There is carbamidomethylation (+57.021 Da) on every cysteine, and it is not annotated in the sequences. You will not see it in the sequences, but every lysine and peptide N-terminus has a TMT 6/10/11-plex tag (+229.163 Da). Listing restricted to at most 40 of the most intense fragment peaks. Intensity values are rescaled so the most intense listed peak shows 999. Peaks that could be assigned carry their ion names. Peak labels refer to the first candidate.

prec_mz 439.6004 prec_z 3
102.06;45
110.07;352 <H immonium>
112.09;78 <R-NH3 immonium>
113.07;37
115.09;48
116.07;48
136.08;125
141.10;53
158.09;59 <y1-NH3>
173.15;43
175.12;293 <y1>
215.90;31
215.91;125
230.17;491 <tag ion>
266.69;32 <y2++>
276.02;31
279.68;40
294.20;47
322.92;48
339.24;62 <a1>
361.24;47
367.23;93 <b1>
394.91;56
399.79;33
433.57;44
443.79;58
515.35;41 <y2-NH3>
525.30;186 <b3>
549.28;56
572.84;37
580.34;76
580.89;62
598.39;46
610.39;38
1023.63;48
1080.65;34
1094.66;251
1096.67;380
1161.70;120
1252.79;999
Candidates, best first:
1) HASLM(ox)KR (0.95)
Modified residues: oxidation on M5
Chemical formula: C51[13C]8H103N15[15N]2O14S
Calculated mass: 1315.7800 Da
Mass error: -0.5 ppm
Backbone bonds with an ion: 4 of 6
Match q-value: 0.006
Protein: Spectrin alpha chain, non-erythrocytic 1 (SPTAN1, Q13813)
Organism: Homo sapiens
Neutral mass: 1315.779 Da

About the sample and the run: The biological source of the sample is Homo sapiens. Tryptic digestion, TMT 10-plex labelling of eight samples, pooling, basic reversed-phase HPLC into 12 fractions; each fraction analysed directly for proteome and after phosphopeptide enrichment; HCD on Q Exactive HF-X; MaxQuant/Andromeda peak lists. The digesting enzyme was trypsin. Instrument | Q Exactive HF-X. Fragments with a clear isotope pattern were recalculated as singly charged ions.